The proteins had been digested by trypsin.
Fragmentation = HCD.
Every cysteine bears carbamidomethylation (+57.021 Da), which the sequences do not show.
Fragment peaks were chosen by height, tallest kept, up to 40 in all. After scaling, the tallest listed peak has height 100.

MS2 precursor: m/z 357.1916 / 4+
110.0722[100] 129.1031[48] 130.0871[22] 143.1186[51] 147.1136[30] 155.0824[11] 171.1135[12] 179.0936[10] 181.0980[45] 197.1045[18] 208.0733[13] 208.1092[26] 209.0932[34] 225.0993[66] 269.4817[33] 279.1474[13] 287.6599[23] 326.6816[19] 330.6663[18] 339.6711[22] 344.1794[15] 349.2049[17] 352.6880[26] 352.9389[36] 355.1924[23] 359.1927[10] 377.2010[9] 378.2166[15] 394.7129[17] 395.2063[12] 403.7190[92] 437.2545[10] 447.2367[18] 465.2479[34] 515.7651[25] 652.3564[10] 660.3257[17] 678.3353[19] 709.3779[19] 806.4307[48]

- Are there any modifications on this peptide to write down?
  No modifications to list.

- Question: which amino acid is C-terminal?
  Lysine, written K.

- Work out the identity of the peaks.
  147.1136,y1
359.1927,y3
652.3564,y5
326.6816,y5(2+)
709.3779,y6
355.1924,y6(2+)
806.4307,y7
403.7190,y7(2+)
269.4817,y7(3+)
515.7651,y9(2+)
344.1794,y9(3+)
377.2010,y10(3+)
129.1031,y1-H2O
130.0871,y1-NH3
394.7129,y7-H2O(2+)
395.2063,y7-NH3(2+)
208.1092,b2-H2O
209.0932,b2-NH3
279.1474,b3-H2O
378.2166,b4-H2O
465.2479,b5-H2O
352.6880,p-H2O(4+)
143.1186,internal AV-CO
155.0824,internal PG
171.1135,internal AV
197.1045,internal SH-CO
225.0993,internal SH
660.3257,internal PGHRPD
110.0722,immonium H
352.9389,p-H2O(4+)+i

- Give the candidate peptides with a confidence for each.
  1) QPAVSHPGHRPDK	confident